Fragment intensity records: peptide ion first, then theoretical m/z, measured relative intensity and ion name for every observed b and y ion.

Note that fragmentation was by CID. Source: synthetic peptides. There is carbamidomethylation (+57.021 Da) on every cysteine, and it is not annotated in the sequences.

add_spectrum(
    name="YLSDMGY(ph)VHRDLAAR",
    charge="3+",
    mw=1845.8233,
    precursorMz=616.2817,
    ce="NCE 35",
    peak_list=[(277.155, 90, "b2"), (351.206, 10, "y6^2"), (364.187, 20, "b3"), (419.736, 20, "y7^2"), (430.277, 30, "y4"), (469.270, 30, "y8^2"), (479.214, 30, "b4"), (545.304, 20, "y5"), (590.785, 30, "y9^2"), (610.254, 20, "b5"), (619.296, 10, "y10^2"), (651.771, 20, "b10^2"), (684.816, 210, "y11^2"), (709.284, 10, "b11^2"), (742.329, 170, "y12^2"), (785.845, 1000, "y13^2"), (842.387, 30, "y14^2")]
)

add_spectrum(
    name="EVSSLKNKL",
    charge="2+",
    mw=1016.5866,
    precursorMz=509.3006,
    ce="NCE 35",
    peak_list=[(229.118, 167, "b2"), (260.197, 83, "y2"), (374.240, 167, "y3"), (395.245, 750, "y7^2"), (443.753, 917, "b8^2"), (444.779, 333, "y8^2"), (502.335, 333, "y4"), (615.419, 167, "y5"), (702.451, 250, "y6"), (789.483, 1000, "y7"), (886.499, 167, "b8")]
)

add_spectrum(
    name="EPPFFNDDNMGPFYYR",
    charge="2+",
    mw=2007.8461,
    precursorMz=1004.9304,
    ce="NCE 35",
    peak_list=[(338.182, 200, "y2"), (501.246, 300, "y3"), (618.292, 20, "b5"), (648.314, 40, "y4"), (732.335, 10, "b6"), (745.367, 520, "y5"), (769.822, 70, "y12^2"), (802.388, 1000, "y6"), (847.362, 20, "b7"), (891.883, 500, "y14^2"), (933.429, 220, "y7"), (940.409, 80, "y15^2"), (962.389, 40, "b8"), (1047.472, 140, "y8"), (1076.432, 10, "b9"), (1162.499, 130, "y9"), (1207.472, 50, "b10"), (1264.494, 20, "b11"), (1277.526, 220, "y10"), (1391.568, 580, "y11"), (1508.615, 10, "b13"), (1538.637, 110, "y12"), (1671.678, 10, "b14"), (1685.705, 10, "y13"), (1782.758, 30, "y14"), (1834.742, 10, "b15")]
)